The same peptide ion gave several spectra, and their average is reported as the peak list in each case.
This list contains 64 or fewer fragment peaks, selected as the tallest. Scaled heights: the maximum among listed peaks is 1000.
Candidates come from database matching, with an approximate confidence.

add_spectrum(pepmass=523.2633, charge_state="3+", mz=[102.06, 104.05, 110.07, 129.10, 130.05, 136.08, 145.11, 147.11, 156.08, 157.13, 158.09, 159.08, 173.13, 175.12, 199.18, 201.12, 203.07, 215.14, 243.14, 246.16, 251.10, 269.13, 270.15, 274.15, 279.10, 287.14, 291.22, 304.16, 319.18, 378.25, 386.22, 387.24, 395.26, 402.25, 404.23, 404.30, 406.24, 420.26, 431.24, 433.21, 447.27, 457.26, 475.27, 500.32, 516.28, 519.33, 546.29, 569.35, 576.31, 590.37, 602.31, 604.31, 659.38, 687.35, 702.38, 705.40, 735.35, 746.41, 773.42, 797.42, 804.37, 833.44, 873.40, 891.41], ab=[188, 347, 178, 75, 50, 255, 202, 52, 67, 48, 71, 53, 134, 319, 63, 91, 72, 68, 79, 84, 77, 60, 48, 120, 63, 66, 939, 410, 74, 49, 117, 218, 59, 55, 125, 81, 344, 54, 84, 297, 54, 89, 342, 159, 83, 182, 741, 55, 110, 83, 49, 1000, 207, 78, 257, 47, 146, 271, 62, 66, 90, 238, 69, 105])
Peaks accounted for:
E immonium: 102.06
M immonium: 104.05
cleaved tag: 145.11
y1-NH3: 158.09
int GT: 159.08
int SI-CO: 173.13
y1: 175.12
int SI: 201.12
int LE-CO: 215.14
int LE: 243.14
b1: 246.16
y2-NH3: 287.14
y2: 304.16
b3-H2O: 386.22
b3: 404.23
y3: 433.21
a4: 447.27
b4-H2O: 457.26
b4: 475.27
y4: 546.29
a5: 576.31
b5: 604.31
y5: 659.38
b6: 735.35
y6: 746.41
b7-H2O: 804.37
y7: 833.44
b8-H2O: 891.41
Best match: [iTRAQ4plex]-TGTAEMSSILEER
Confidence: confident, 99%
Chemical formula: C61[13C]3H110N17[15N]O25S
Share of listed intensity explained: 58%
Bond coverage: 11 of 12

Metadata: Organism(s): Plasmodium falciparum. MS2 fragmentation method: HCD.